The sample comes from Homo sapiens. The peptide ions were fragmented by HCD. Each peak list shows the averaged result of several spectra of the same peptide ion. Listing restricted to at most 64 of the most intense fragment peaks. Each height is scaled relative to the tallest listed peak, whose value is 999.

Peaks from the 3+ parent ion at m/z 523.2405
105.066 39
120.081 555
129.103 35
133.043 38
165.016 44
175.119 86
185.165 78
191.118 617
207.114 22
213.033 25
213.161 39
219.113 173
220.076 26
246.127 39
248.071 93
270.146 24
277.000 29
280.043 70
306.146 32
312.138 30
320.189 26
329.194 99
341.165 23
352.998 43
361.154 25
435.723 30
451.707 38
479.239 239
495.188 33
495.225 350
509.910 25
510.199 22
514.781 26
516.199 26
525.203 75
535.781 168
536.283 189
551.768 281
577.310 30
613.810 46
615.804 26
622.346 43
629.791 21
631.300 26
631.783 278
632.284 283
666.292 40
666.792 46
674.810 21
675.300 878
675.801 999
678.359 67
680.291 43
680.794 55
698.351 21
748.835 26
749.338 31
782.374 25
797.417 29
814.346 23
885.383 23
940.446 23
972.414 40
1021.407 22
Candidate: AFSC(cam)GSYLNQHQR (probable)
Modifications: carbamidomethylation on C4
Calculated mass: 1566.6998 Da
Intensity explained: 64%
Cleavages seen: 5 of 12
Protein's organism: Homo sapiens
Order not fixed by the main ion series: G5-Q12
Interpreted peaks: y1+ = 175.119; y9++ = 551.768; y10++ = 631.783; y11++ = 675.300; y12++ = 748.835; b2+ = 219.113; b3+ = 306.146; y11-H2O++ = 666.292; y11-NH3++ = 666.792; a2+ = 191.118; int SC(cam)-CO = 220.076; int SC(cam) = 248.071; imm(F) = 120.081; imm(C(cam)) = 133.043; y10++ iso1 = 632.284; y11++ iso1 = 675.801; y12++ iso1 = 749.338